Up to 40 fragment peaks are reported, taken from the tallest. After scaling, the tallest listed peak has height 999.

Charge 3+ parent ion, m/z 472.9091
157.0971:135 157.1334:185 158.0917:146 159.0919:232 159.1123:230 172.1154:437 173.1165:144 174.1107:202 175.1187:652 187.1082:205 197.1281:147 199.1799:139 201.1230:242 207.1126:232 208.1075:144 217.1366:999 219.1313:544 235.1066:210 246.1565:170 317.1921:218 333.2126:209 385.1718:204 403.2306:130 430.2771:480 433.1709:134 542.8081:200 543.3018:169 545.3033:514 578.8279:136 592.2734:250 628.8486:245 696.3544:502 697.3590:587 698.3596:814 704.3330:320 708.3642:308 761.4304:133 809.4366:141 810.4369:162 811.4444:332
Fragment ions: 158.0917 y1-NH3, 175.1187 y1, 208.1075 b2-H2O, 246.1565 y2, 317.1921 y3, 385.1718 PSAE internal, 430.2771 y4, 545.3033 y5, 592.2734 b6-H2O, 708.3642 y6
Best candidate: QPPSAEVYDLAAR (confidence 0.99)
Elemental formula: C62H97N17O21; Monoisotopic mass: 1415.7045 Da; Precursor mass error: +0.7 ppm; Share of listed intensity explained: 27%; From protein: Elongation factor G (SPO3533, Q5LMN0); Protein's organism: Ruegeria pomeroyi

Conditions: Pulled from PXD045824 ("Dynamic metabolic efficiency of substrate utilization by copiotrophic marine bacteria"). Species listed for the study: Alteromonas macleodii and Ruegeria pomeroyi DSS-3. Cleaved with trypsin. The experiment used Orbitrap Fusion as its mass spectrometer.